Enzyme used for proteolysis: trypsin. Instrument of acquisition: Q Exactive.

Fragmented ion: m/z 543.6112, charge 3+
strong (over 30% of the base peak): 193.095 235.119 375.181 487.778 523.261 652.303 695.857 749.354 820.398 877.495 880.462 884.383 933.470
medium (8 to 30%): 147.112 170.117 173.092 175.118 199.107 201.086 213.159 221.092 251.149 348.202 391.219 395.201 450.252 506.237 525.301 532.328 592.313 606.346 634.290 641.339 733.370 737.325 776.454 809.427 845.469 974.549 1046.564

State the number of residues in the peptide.
The peptide is 14 residues long.

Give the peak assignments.
y1 +R: 175.118
y3 +GY: 395.201
y4 +Q: 523.261
y5 +E: 652.303
y6 +P: 749.354
y6^2+: 375.181
y7 +A: 820.398
y8 +I: 933.470
y9 +L: 1046.564
y10^2+ +H: 592.313
b2 +GY: 221.092
b7: 809.427
b8 +A: 880.462
y4-NH3: 506.237
y5-H2O: 634.290
y12-H2O^2+: 695.857
a2: 193.095
internal PH: 235.119
internal HL: 251.149
internal PHL: 348.202

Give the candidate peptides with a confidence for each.
GYQPHLIAPEQGYR
Confidence in the match: 99%

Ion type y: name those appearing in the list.
y1, y3, y4, y5, y6, y7, y8, y9 and y10.

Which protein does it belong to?
Phragmoplastin DRP1A (DRP1A, P42697), residues 395 to 408 (not unique: other genes encoding it, 8).